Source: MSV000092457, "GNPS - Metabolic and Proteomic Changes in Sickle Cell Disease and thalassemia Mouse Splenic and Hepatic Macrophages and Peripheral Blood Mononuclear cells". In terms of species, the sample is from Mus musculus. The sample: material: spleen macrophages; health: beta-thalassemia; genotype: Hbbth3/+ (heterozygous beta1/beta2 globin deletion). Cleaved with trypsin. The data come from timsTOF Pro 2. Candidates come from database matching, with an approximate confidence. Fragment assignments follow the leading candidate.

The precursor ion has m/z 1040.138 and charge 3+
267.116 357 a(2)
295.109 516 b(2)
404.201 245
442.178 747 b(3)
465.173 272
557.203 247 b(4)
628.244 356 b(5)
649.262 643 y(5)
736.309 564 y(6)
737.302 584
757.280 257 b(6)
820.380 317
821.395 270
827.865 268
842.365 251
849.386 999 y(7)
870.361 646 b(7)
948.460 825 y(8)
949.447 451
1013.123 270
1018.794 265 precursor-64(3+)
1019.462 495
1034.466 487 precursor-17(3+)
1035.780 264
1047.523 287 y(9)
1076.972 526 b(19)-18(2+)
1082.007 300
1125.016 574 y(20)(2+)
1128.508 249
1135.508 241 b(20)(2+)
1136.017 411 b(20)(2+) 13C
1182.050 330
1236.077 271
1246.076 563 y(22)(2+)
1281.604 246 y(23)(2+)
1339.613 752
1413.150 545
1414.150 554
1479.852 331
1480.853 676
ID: M[Oxidation]FFDAELSQMQTHVSDTSVVLSMDNNR (confidence 0.90)
Calculated monoisotopic mass: 3117.3842 Da
Matched intensity: 56%
Neutral mass: 3117.392 Da
Order not fixed by the main ion series: M1-F2, S8-S18, M23-R27